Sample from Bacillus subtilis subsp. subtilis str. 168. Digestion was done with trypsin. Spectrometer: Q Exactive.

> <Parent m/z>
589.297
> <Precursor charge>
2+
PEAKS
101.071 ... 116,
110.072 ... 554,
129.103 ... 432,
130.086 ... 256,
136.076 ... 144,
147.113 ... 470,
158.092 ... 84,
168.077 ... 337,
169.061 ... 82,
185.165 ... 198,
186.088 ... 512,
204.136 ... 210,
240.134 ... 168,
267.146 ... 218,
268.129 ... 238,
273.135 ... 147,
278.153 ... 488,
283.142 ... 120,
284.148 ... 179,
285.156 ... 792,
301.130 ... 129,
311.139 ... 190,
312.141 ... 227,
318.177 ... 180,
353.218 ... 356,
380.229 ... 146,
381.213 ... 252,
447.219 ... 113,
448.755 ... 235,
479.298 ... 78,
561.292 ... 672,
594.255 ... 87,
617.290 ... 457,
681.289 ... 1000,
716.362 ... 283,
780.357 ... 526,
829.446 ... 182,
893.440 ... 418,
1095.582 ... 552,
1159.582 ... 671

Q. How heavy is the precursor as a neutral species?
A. The neutral mass is 1176.579 Da, from (m/z − 1.00728) × 2.

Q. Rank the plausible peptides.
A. QGVLVSM(+15.99)ENGK (almost certain, 99%)

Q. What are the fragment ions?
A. 101.07 = a1, 129.10 = y1-H2O, 130.09 = y1-NH3, 147.11 = y1, 158.09 = a2, 168.08 = b2-H2O, 169.06 = b2-NH3, 186.09 = b2, 204.14 = y2, 267.15 = b3-H2O, 268.13 = b3-NH3, 285.16 = b3, 318.18 = y3, 380.23 = b4-H2O, 381.21 = b4-NH3, 447.22 = y4, 479.30 = b5-H2O, 594.26 = y5, 617.29 = y6-CH4SO, 681.29 = y6, 716.36 = y7-CH4SO, 780.36 = y7, 829.45 = y8-CH4SO, 893.44 = y8

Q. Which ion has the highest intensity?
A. For m/z 681.289, the assignment is y6: the last 6 residues (SMENGK), charge 1+.